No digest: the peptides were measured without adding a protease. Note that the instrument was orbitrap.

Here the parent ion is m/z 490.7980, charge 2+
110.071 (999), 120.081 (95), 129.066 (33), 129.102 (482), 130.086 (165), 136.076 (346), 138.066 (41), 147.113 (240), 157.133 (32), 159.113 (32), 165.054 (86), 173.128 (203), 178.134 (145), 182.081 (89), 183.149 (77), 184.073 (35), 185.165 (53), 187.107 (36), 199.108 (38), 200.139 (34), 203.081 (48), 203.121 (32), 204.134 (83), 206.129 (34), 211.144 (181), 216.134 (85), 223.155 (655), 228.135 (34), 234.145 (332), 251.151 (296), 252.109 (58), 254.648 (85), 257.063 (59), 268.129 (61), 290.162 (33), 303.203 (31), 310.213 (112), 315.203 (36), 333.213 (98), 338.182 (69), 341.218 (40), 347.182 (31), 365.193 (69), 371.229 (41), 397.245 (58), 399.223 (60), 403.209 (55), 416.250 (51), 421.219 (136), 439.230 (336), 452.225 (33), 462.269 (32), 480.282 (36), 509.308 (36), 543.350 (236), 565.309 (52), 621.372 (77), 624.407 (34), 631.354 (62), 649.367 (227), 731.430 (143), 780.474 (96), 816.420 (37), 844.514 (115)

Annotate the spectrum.
147.113 y1
204.134 y2
303.203 y3
780.474 y7
338.182 b3
452.225 b4
565.309 b5
129.102 y1-H2O
130.086 y1-NH3
187.107 y2-NH3
173.128 a2
341.218 internal-NII
365.193 internal-HNI
110.071 immonium H

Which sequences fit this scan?
TVHNIIVGK
Conf.: confident, 99%
Probably co-isolated: HISTPLVSK/2 at m/z 491.29, with y2 234.145, b2 251.151, y3 333.213, b4 439.230, y5 543.350, b6 649.367, y7 731.430, y8 844.514